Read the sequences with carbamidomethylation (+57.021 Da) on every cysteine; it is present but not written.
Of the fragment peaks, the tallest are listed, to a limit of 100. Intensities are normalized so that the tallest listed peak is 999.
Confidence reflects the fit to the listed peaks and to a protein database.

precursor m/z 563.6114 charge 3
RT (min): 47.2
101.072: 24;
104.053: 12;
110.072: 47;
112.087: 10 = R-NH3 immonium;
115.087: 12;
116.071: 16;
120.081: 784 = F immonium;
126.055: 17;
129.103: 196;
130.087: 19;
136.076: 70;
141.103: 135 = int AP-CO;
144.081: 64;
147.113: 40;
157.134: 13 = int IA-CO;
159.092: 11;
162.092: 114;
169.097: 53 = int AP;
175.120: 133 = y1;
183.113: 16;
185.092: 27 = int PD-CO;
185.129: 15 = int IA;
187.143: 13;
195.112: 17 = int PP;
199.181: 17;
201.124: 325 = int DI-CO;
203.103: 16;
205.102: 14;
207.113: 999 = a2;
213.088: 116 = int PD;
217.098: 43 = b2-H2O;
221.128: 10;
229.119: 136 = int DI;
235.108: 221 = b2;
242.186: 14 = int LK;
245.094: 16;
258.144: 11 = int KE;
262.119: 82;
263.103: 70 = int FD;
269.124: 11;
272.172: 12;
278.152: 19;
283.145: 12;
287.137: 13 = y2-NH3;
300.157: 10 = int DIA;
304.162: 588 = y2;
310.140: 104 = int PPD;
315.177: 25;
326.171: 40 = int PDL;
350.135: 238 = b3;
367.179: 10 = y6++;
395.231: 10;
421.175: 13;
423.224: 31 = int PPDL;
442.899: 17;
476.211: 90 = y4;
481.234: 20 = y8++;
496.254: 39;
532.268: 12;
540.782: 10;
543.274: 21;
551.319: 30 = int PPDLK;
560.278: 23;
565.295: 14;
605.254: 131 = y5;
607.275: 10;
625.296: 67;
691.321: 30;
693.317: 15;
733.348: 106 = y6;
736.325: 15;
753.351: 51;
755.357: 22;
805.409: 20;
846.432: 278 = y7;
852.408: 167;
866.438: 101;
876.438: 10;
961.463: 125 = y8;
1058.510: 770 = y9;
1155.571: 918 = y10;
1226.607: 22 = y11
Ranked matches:
1) SFDIAPPDLKEGDER, firm, 99%
Modified residues: none
Molecular formula: C73H113N19O27
Calculated monoisotopic mass: 1687.8053 Da
Matched intensity: 81%
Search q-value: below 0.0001
Protein match: 2,3-bisphosphoglycerate-dependent phosphoglycerate mutase (gpmA, A0A0B7GTS8)
Neutral mass: 1687.812 Da

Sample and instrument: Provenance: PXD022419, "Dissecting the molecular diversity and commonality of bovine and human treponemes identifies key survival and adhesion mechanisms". Sample conditions: material: cell pellet. Proteins were cut into peptides with trypsin. Instrument for these spectra: Q Exactive.